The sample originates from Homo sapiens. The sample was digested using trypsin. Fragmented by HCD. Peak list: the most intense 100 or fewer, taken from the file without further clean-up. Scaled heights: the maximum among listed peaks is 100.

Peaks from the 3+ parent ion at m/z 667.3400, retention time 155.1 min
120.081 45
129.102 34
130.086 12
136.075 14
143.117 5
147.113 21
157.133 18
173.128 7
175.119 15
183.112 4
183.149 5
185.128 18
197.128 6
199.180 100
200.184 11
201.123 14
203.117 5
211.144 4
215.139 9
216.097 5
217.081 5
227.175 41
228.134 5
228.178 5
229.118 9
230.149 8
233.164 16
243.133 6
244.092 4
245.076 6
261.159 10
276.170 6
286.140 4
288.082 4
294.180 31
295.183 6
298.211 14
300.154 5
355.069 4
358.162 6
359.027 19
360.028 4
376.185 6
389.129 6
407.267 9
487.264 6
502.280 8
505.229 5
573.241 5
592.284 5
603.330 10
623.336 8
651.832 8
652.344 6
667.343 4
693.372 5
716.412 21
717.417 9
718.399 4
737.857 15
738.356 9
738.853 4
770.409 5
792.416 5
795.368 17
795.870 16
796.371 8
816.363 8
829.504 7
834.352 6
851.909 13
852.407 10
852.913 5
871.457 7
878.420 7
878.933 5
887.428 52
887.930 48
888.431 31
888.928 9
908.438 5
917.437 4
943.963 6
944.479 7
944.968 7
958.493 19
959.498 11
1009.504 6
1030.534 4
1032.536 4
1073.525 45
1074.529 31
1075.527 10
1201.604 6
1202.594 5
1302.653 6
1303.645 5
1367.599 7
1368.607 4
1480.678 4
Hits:
#1 IIALDGDTKN[Deamidated]STFSEIFK (prob. 0.99)
Formula: C90H142N20O31
Precursor mass error: -8.4 ppm
Intensity explained: 75%
Bond coverage: 15 of 17
Source protein: Transketolase (TKT, P29401)
Location: 335-352
Organism: Homo sapiens
Residues the ladder does not order: G6-D7, S14-E15
Peak identities: 120.081 is imm(F); 129.102 is y1-H2O; 130.086 is y1-NH3; 147.113 is y1; 157.133 is IA-CO internal; 185.128 is IA internal; 199.180 is a2; 200.184 is a2 iso1; 201.123 is LD-CO internal; 215.139 is EI-CO internal; 217.081 is DT internal; 227.175 is b2; 228.178 is b2 iso1; 229.118 is LD internal; 230.149 is TK internal; 233.164 is IF-CO internal; 243.133 is EI internal; 261.159 is IF internal; 276.170 is y2-H2O; 286.140 is LDG internal; 288.082 is DGD internal; 294.180 is y2; 295.183 is y2 iso1; 298.211 is b3; 300.154 is ALD internal; 389.129 is DGDT internal; 407.267 is y3; 623.336 is y5; 651.832 is y11^2; 667.343 is precursor^3; 737.857 is y13^2; 738.356 is y13^2 iso1; 738.853 is y13^2 iso2; 770.409 is y6; 795.368 is y14^2; 795.870 is y14^2 iso1; 796.371 is y14^2 iso2; 851.909 is y15^2; 852.407 is y15^2 iso1; 852.913 is y15^2 iso2; 871.457 is y7; 878.420 is y16-H2O^2; 887.428 is y16^2; 887.930 is y16^2 iso1; 888.431 is y16^2 iso2; 888.928 is y16^2 iso3; 943.963 is y17^2; 958.493 is y8; 959.498 is y8 iso1; 1073.525 is y9; 1074.529 is y9 iso1; 1075.527 is y9 iso2; 1201.604 is y10; 1302.653 is y11